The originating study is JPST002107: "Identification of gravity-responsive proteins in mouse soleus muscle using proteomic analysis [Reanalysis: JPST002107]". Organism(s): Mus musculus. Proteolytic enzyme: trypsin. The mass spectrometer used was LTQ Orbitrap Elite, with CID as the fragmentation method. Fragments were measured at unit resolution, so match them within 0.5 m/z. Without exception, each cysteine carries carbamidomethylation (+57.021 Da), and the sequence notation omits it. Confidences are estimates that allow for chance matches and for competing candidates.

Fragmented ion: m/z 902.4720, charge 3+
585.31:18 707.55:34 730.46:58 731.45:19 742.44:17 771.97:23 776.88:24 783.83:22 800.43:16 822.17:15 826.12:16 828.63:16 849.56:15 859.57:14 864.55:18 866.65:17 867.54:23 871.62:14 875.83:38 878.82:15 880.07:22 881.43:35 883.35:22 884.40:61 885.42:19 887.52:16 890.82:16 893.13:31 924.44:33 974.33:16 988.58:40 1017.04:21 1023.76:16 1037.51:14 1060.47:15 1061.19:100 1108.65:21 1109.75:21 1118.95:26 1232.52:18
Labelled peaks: -
Candidates, best first: none found